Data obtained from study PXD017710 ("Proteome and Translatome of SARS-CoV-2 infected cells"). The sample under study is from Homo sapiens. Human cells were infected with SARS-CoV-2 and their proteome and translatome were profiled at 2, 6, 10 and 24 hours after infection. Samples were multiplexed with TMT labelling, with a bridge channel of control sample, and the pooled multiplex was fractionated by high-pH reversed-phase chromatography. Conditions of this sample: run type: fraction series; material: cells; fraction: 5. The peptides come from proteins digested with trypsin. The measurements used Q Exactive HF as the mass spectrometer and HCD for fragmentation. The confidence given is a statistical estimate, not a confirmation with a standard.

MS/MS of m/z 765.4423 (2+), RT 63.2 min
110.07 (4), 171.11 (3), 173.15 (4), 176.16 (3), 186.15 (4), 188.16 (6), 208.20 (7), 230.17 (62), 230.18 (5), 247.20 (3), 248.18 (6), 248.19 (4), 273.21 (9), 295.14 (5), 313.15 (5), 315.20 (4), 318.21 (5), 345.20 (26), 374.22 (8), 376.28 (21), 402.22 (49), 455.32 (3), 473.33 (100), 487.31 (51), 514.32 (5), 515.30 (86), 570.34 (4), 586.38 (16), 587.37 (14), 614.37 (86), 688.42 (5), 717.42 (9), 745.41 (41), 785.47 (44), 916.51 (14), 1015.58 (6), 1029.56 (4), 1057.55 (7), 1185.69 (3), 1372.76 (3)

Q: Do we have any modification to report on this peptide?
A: Yes. Modification(s): a TMT 6/10/11-plex tag on the N-terminus and a TMT 6/10/11-plex tag on K10.

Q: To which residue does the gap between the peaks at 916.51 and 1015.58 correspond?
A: The spacing of 99.07 matches valine (V), whose residue mass is 99.07.

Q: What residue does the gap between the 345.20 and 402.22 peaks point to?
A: Gap: 57.02 | Match: glycine (G) | Residue mass: 57.02

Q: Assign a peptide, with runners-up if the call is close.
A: [TMT6plex]-DGIVMPTNPK[TMT6plex], 0.99

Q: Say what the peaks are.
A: 473.33 is y2; 515.30 is b3; 614.37 is b4; 230.17 is intact tag; 487.31 is a3; 402.22 is b2; 785.47 is y5; 745.41 is b5; 345.20 is b1; 376.28 is y1; 586.38 is a4; 916.51 is y6; 587.37 is y3; 717.42 is a5; 374.22 is a2; 1057.55 is b8; 1015.58 is y7; 688.42 is y4; 313.15 is internal PTN; 295.14 is internal PTN-H2O; 570.34 is y3-NH3; 1029.56 is a8; 171.11 is internal GI; 1185.69 is y9; 455.32 is y2-H2O

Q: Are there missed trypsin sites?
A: Zero.

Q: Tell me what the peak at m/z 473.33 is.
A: At m/z 473.33: y2, corresponding to the last 2 residues (PK), charge 1+.

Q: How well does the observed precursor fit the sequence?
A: The expected m/z is 765.4417, making the error +0.8 ppm.

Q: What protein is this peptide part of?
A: Junctional adhesion molecule A (F11R, Q9Y624), residues 169 to 178.